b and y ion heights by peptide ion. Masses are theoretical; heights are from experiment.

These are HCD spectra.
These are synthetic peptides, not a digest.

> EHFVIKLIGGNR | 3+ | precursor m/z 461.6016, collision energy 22
(258.648,8) = y5++
(267.109,34) = b2
(315.190,12) = y6++
(346.183,6) = y3
(379.238,13) = y7++
(403.205,88) = y4
(414.177,11) = b3
(434.258,20) = b7++
(435.780,15) = y8++
(485.314,20) = y9++
(490.800,13) = b8++
(513.246,11) = b4
(516.289,58) = y5
(558.848,100) = y10++
(626.330,17) = b5
(629.373,22) = y6
(754.425,8) = b6
(757.468,3) = y7
(867.509,5) = b7

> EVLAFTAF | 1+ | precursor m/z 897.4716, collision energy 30
(166.086,10) = y1
(229.118,73) = b2
(237.123,24) = y2
(338.171,14) = y3
(342.202,100) = b3
(413.239,74) = b4
(485.239,8) = y4
(560.308,8) = b5
(661.356,9) = b6

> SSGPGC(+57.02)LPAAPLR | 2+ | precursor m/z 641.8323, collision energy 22
(175.119,3) = y1
(385.256,31) = y3
(386.167,3) = b5
(456.293,6) = y4
(526.289,42) = y10++
(527.330,2) = y5
(546.198,8) = b6
(554.800,64) = y11++
(598.316,3) = y12++
(624.383,100) = y6
(659.282,35) = b7
(737.467,23) = y7
(827.372,4) = b9
(897.497,6) = y8
(898.409,15) = b10
(954.519,3) = y9
(1051.572,2) = y10
(1108.593,3) = y11

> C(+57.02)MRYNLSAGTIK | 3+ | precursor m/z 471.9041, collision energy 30
(147.113,40) = y1
(224.593,2) = b3++
(260.197,21) = y2
(361.245,8) = y3
(363.147,40) = b5++
(418.266,27) = y4
(419.689,9) = b6++
(448.180,9) = b3
(463.205,3) = b7++
(489.303,50) = y5
(561.817,33) = y10++
(576.335,98) = y6
(611.243,11) = b4
(627.337,17) = y11++
(689.419,11) = y7
(725.286,100) = b5
(838.370,16) = b6

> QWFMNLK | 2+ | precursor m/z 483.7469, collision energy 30
(147.113,27) = y1
(260.197,23) = y2
(315.145,4) = b2
(326.678,15) = y5++
(374.240,35) = y3
(462.214,2) = b3
(505.280,68) = y4
(652.349,100) = y5
(820.381,4) = b6
(838.428,8) = y6